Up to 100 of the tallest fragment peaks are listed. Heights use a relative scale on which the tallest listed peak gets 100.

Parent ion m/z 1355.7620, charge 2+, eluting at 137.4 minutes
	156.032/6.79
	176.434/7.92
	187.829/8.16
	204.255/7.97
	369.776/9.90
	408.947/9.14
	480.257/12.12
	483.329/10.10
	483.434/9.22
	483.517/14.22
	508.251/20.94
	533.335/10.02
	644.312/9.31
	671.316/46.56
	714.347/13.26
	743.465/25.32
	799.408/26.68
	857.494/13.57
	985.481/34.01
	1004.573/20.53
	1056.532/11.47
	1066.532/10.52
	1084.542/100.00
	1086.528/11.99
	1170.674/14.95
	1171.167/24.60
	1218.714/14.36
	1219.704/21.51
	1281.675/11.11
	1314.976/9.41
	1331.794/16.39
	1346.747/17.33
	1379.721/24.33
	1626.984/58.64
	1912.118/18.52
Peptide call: GVVDHYKGEVPVVITIFNPLTTAIK (confidence 0.99)
Modifications: none; Calculated monoisotopic mass: 2709.5105 Da; Precursor error: -0.4 ppm; Cleavages seen: 11 of 24; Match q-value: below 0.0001; From protein: Uroporphyrinogen decarboxylase (ABID13_002836, A0A3E2VSA2); Protein positions: 122-146
Marked peaks: 1084.54 = b10, 1626.98 = y15, 671.32 = b6, 985.48 = b9, 799.41 = b7, 743.47 = y7, 1171.17 = y21^2 isotope, 1379.72 = b13, 508.25 = b5, 1004.57 = y9, 1912.12 = y18, 1346.75 = prec-18^2, 1331.79 = y12, 1170.67 = y21^2, 1218.71 = y11, 480.26 = a5, 1066.53 = b10-18, 533.34 = y5

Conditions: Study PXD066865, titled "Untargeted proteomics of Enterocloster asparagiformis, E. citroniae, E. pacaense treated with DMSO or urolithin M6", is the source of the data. Sample conditions: material: cell lysate; treatment: vehicle (DMSO); time: 4 h. The peptides come from proteins digested with trypsin. Instrument of acquisition: Orbitrap Fusion.